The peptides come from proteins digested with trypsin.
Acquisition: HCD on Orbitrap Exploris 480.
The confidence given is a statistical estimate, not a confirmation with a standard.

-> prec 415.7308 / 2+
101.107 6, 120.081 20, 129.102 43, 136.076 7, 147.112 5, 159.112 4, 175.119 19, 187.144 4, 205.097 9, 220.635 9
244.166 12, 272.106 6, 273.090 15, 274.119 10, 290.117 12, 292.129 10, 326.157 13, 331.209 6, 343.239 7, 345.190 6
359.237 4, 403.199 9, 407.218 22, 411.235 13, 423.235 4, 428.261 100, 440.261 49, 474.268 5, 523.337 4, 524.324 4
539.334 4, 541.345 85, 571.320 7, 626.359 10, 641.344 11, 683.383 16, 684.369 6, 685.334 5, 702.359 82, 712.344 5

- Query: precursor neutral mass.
  (m/z − 1.00728) × 2 = 829.447 Da.

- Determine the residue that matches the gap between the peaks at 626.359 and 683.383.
  The gap is 57.024, which matches glycine (G), residue mass 57.021.

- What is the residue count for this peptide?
  A total of 8 residues.

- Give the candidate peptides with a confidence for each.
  {"FGSVPPAR": 0.99}

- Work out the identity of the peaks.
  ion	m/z
immonium F	120.081
y1	175.119
b2	205.097
y4²⁺	220.635
b3-H2O	274.119
b3	292.129
prec-NH3²⁺	407.218
y4-NH3	423.235
y4	440.261
y5	539.334
y6	626.359
y7	683.383

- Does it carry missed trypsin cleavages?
  None.

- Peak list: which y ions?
  y1, y4, y5, y6 and y7.

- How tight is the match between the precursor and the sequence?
  With a calculated m/z of 415.7296, the error comes to +2.9 ppm.